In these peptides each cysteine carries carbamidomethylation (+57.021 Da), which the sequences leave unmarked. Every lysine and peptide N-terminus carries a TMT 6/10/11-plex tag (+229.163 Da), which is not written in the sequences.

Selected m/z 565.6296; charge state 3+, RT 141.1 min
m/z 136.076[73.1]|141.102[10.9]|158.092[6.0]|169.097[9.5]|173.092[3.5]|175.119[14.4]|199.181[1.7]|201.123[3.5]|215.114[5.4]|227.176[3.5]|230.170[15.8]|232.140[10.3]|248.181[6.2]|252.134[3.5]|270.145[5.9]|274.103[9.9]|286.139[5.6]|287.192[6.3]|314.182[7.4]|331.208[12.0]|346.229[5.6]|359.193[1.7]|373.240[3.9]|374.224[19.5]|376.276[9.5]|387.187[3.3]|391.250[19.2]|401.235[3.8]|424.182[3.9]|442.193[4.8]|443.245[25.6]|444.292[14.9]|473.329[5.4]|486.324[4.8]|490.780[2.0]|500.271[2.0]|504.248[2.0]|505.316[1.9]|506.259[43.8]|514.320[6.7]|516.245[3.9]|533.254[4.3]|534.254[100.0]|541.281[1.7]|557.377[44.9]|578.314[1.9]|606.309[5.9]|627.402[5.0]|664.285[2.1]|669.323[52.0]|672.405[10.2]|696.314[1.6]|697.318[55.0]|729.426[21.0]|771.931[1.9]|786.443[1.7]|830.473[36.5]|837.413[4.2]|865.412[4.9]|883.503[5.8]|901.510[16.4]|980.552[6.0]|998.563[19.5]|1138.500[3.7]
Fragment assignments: 175.119 (y1 +R) | 232.140 (y2 +G) | 331.208 (y3 +V) | 444.292 (y4 +L) | 557.377 (y5 +L) | 672.405 (y6 +D) | 729.426 (y7 +G) | 830.473 (y8 +T) | 901.510 (y9 +A) | 998.563 (y10 +P) | 287.192 (b1 +G) | 374.224 (b2 +S) | 534.254 (b3 +C) | 697.318 (b4 +Y) | 865.412 (b6 +PA) | 1138.500 (b9 +TGD) | 158.092 (y1-NH3) | 215.114 (y2-NH3) | 314.182 (y3-NH3) | 883.503 (y9-H2O) | 980.552 (y10-H2O) | 490.780 (y10-H2O(2+)) | 516.245 (b3-H2O) | 346.229 (a2) | 506.259 (a3) | 669.323 (a4) | 837.413 (a6) | 141.102 (PA-CO internal) | 169.097 (PA internal) | 173.092 (AT internal) | 199.181 (LL-CO internal) | 227.176 (LL internal) | 252.134 (PAT-H2O internal) | 270.145 (PAT internal) | 274.103 (TGD internal) | 286.139 (GDL internal) | 387.187 (TGDL internal) | 442.193 (PATGD internal) | 136.076 (imm(Y)) | 230.170 (cleaved tag)
Match: GSCYPATGDLLVGR
Assignment confidence: 99%
Mods: only the fixed ones
Mass error: +0.5 ppm
Share of listed intensity explained: 84%
Bonds covered: 13 of 13
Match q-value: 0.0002
Species: Homo sapiens
Observed mass: 1693.867 Da
Order not fixed by the main ion series: none

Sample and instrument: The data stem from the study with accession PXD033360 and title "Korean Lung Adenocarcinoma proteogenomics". organism=Homo sapiens. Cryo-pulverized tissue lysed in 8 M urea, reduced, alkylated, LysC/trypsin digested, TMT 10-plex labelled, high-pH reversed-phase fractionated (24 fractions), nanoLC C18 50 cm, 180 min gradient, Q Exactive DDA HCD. Recorded for this sample: material: lung tissue; clinical group: never-smoker lung adenocarcinoma without EGFR or ALK alteration; extract: tryptic peptides, high-pH reversed-phase fraction, global proteome; fraction: 13. The digesting enzyme was trypsin. Peptides were fragmented with HCD and the spectra were recorded on Q Exactive.